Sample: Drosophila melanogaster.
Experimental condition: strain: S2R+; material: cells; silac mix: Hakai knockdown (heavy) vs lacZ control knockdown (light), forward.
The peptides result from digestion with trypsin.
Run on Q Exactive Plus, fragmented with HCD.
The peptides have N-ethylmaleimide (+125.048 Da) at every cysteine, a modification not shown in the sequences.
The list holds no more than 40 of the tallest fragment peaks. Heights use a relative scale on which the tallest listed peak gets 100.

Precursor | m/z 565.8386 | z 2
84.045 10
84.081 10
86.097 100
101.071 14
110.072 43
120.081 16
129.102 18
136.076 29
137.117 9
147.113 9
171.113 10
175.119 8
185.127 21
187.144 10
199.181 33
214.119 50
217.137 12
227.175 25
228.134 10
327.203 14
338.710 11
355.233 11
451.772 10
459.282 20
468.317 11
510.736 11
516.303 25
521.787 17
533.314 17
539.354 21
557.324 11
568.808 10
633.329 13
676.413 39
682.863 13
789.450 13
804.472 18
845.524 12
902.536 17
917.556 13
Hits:
- VNLQHALGLR(+10.01) (very high, 99%)
Modified residues: a heavy SILAC label on R10 | Theoretical neutral mass: 1129.6595 Da | Precursor mass error: +2.7 ppm | Intensity explained: 59% | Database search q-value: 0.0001 | Precursor neutral mass: 1129.663 Da
Peak identities: y(1) at 185.13, y(3) at 355.23, y(4) at 468.32, y(5) at 539.35, y(6) at 676.41, y(6)^2 at 338.71, y(7) at 804.47, y(8) at 917.56, y(8)^2 at 459.28, y(9)^2 at 516.30, b(2) at 214.12, b(3) at 327.20, parent-NH3^2 at 557.32, internal-LG at 171.11, internal-NL at 228.13, immonium Q-NH3 at 84.05, immonium L/I at 86.10, immonium Q at 101.07, immonium H at 110.07